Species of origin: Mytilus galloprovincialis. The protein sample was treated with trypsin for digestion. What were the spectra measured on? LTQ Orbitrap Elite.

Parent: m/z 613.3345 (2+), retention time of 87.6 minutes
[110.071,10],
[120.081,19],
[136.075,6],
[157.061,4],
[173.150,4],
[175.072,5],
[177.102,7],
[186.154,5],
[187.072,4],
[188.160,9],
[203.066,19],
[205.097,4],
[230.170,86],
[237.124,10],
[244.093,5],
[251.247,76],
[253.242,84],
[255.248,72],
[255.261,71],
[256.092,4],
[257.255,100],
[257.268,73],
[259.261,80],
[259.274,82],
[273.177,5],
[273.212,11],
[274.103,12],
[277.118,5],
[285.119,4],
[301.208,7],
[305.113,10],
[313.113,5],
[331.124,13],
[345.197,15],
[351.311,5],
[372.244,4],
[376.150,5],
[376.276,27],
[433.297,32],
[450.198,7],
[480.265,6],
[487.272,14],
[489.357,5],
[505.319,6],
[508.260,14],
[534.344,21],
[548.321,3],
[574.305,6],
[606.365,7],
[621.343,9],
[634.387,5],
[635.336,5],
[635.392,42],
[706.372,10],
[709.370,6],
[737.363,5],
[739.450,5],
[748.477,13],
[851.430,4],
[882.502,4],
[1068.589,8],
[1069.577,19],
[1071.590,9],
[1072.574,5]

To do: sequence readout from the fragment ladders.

Taking the precursor at m/z 613.3345 with its charge of 2+, we get a neutral mass of 1224.654 Da.

Beginning at water plus a proton (19.018), read the y ions from the C-terminus:
y1 376.276: +357.258 = K(+229.16)
y2 433.297: +57.021 = G
y3 534.344: +101.047 = T
y4 635.392: +101.048 = T
y5 748.477: +113.085 = L/I
Going from the last y ion to the whole peptide (MH+): 477.18 = a gap, left open

From the N-terminus, the b series, with one proton (1.007) as its origin:
b2 203.066: +202.059 = a gap consistent with A + M, or D + S
b3 274.103: +71.037 = A
b4 331.124: +57.021 = G

From b 331.124, y 748.477 and the neutral mass: 147.07 = F

Combined: <202.059>AGFLTTGK(tmt). These steps give only the mass of each gap. Each L may be isoleucine.

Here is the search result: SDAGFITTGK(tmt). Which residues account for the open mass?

SD accounts for the 202.059 gap (calc. 202.059).
Its calculated mass is 1224.655 Da, and the precursor gives 1224.654.

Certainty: firm
Fragment ions: 376.276 -> y1+, 433.297 -> y2+, 534.344 -> y3+, 635.392 -> y4+, 748.477 -> y5+, 203.066 -> b2+, 274.103 -> b3+, 331.124 -> b4+, 256.092 -> b3-H2O+, 313.113 -> b4-H2O+, 175.072 -> a2+, 120.081 -> imm(F), 230.170 -> intact tag